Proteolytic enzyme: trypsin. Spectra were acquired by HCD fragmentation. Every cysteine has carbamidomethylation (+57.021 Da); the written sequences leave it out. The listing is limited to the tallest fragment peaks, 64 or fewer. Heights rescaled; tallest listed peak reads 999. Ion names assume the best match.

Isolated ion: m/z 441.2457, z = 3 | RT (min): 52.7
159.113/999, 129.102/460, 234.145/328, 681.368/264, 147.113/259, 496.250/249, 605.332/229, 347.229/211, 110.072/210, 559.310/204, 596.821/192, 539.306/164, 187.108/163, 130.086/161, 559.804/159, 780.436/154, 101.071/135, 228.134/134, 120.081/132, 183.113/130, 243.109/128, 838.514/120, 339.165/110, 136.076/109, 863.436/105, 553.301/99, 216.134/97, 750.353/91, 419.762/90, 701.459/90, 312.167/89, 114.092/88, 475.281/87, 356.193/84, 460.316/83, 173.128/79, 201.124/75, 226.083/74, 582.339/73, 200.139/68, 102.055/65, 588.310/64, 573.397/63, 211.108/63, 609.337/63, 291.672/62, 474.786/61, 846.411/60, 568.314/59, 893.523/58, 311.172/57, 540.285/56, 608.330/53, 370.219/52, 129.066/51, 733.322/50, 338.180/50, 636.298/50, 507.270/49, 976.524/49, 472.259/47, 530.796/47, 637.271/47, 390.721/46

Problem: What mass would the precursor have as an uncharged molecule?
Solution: That works out to 1320.715 Da: (m/z − 1.00728) × 3.

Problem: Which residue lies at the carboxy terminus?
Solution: Valine, written V.

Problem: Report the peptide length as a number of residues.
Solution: Residue count: 13.

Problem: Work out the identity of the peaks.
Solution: 101.071 = imm(Q) | 110.072 = imm(H) | 159.113 = a2 | 187.108 = b2 | 312.167 = y3 | 356.193 = int. QNL | 390.721 = y8^2+ | 496.250 = y5 | 559.310 = y11-H2O^2+ | 559.804 = y11-NH3^2+ | 568.314 = y11^2+ | 609.337 = y12-NH3^2+ | 681.368 = y7 | 780.436 = y8 | 893.523 = y9

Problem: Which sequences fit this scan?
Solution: SVQNLVGKPSHGV 0.99

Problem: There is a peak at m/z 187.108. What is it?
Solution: The peak at m/z 187.108 is assigned to b2, which represents the first 2 residues (SV), charge 1+.